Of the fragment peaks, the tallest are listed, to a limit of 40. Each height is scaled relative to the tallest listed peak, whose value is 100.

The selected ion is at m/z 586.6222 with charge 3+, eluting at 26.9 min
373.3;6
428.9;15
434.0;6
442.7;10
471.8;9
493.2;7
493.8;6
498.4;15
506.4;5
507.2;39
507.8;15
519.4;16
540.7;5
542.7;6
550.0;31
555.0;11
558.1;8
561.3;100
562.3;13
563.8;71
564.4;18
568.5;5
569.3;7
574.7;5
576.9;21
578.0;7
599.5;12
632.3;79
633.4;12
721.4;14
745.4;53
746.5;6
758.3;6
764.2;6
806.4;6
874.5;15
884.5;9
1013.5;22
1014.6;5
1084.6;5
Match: SQRVSYYEIAPEGMK [secure]
Modifications: none
Chemical formula: C77H120N20O25S
Theoretical neutral mass: 1756.8454 Da
Precursor error: -0.4 ppm
Matched intensity: 75%
Protein: Uncharacterized protein YdfG (ydfG, P96684)
Location: 2-16
Labelled peaks: y5 561.3 | y6 +A 632.3 | y7 +I 745.4 | y7++ 373.3 | y8 +E 874.5 | y9++ +Y 519.4 | b6 721.4 | b7 +Y 884.5 | b7++ 442.7 | b8 +E 1013.5 | b8++ 507.2 | b9++ +I 563.8 | b10++ +A 599.5 | b14++ 806.4 | y8-H2O++ 428.9 | b8-H2O++ 498.4 | b9-H2O++ 555.0 | y5 isotope 562.3 | y6 isotope 633.4 | y7 isotope 746.5 | b8 isotope 1014.6

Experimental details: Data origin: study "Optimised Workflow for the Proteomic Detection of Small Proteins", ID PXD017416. Organism: Bacillus subtilis subsp. subtilis str. 168. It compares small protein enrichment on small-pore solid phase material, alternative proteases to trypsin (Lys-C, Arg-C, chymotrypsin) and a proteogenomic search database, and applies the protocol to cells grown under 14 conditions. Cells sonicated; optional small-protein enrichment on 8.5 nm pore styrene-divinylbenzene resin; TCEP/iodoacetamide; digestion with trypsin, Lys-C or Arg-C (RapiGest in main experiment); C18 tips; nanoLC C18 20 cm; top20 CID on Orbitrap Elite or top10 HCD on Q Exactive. Enzyme: trypsin. For these spectra the fragmentation method was CID. Expect fragment mass errors of up to 0.5 m/z.